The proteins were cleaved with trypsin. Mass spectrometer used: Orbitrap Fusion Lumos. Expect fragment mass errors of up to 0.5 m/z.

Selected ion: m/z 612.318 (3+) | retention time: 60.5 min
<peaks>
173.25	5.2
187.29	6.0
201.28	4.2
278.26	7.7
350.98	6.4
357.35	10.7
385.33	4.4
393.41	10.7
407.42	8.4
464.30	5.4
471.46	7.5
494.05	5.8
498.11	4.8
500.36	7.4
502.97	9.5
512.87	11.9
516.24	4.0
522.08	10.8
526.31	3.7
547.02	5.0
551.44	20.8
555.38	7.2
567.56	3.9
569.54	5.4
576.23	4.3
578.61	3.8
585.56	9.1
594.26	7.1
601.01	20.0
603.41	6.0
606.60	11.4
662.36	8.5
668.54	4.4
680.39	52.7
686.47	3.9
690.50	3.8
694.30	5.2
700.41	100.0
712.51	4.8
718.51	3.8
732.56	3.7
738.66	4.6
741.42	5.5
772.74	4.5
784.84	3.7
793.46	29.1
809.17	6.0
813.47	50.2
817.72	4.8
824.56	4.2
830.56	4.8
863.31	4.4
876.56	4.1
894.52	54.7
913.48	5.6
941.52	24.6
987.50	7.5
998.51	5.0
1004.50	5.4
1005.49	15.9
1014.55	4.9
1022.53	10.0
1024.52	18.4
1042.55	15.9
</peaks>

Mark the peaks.
- y(2), 278.26
- y(4), 464.30
- y(5), 551.44
- y(6), 680.39
- y(7), 793.46
- y(8), 894.52
- y(9), 1022.53
- b(2), 201.28
- b(3), 357.35
- b(6), 700.41
- b(7), 813.47
- b(7)^2+, 407.42
- b(8), 941.52
- b(8)^2+, 471.46
- b(9), 1042.55
- b(9)^2+, 522.08
- b(12)^2+, 686.47
- y(6)-H2O, 662.36
- y(8)-H2O, 876.56
- y(9)-H2O^2+, 502.97
- b(9)-H2O, 1024.52
- b(9)-H2O^2+, 512.87
- a(2), 173.25
- parent-H2O^3+, 606.60

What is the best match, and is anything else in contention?
SIRPMDIQTIESSVMK (near certain, 99%)